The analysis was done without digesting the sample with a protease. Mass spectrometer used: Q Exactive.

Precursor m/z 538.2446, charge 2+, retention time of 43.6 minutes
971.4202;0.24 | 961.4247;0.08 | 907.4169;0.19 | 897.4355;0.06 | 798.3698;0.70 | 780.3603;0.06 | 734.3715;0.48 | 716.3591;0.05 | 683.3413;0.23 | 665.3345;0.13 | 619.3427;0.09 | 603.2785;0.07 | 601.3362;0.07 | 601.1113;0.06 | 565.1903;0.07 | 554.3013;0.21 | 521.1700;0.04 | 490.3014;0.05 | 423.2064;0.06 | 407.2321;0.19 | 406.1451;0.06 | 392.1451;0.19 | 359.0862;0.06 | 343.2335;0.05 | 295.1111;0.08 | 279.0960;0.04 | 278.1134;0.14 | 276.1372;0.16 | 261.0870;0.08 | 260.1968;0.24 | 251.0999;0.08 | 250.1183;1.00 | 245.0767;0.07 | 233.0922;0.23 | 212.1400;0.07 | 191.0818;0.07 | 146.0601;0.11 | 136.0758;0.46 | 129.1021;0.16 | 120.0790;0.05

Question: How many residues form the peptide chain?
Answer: Residue count: 8.

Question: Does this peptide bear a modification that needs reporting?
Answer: Affirmative: oxidation on M6.

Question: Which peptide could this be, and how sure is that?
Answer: NYDEFM[+15.9949]KL
Chance of being right: 99%

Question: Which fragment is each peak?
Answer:
immonium F	120.08
immonium Y	136.08
DE internal	245.08
a2	250.12
y2	260.20
b2-17	261.09
M[+15.9949]K internal	276.14
b2	278.11
YD internal	279.10
FM[+15.9949] internal	295.11
y3-64	343.23
DEF internal	392.15
y3	407.23
FM[+15.9949]K internal	423.21
y4-64	490.30
y4	554.30
y5-64	619.34
y5-18	665.33
y5	683.34
y6-64	734.37
y6-18	780.36
y6	798.37
y7-64	897.44
y7	961.42

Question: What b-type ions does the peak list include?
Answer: b2.

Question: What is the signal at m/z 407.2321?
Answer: Ion y3 is the peak at m/z 407.2321: the last 3 residues (MKL), charge 1+.

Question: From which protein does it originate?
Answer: Gastrotropin (FABP6, P51161), residues 14 to 21.